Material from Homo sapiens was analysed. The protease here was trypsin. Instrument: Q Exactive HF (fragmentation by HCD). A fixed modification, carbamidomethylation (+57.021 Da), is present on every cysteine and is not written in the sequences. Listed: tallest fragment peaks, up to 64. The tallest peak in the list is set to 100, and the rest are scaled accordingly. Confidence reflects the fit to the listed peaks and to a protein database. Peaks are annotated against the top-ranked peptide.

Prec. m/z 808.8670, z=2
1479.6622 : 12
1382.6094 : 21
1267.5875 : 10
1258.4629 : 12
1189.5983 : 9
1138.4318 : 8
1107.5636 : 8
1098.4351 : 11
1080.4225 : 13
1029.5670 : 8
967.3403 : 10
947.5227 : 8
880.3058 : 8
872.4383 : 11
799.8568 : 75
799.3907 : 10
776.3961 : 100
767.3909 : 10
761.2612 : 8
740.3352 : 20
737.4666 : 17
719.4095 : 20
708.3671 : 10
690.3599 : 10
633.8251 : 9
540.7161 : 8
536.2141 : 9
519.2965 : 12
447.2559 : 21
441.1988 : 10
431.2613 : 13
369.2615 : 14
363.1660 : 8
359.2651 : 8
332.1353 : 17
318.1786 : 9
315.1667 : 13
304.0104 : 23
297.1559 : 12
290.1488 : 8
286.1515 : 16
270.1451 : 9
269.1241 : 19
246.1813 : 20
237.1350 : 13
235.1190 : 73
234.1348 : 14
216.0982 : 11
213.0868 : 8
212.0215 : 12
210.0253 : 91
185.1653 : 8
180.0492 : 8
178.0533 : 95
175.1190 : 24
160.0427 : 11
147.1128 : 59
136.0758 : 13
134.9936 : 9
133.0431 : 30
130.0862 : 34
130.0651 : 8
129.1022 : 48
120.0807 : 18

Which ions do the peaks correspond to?
* 129.1022 = y1-18
* 130.0862 = y1-17
* 133.0431 = C(cam) immonium
* 147.1128 = y1
* 235.1190 = b2
* 246.1813 = y2
* 332.1353 = b3-18
* 359.2651 = y3
* 519.2965 = y4
* 540.7161 = b9-18^2+
* 719.4095 = y6
* 740.3352 = y12^2+
* 761.2612 = PDCCLD internal
* 799.8568 = parent-18^2+
* 880.3058 = b7-18
* 947.5227 = y8
* 967.3403 = b8-18
* 1080.4225 = b9-18
* 1098.4351 = b9
* 1107.5636 = y9
* 1258.4629 = b10
* 1267.5875 = y10
* 1382.6094 = y11
* 1479.6622 = y12

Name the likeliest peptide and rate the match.
HPDCCLDSLCLVK
Confidence: very high, 99%

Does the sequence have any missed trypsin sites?
Zero.

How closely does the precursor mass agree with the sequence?
The theoretical value, m/z 808.8651, yields a relative error of +2.3 ppm.

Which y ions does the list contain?
y1, y2, y3, y4, y6, y8, y9, y10, y11 and y12.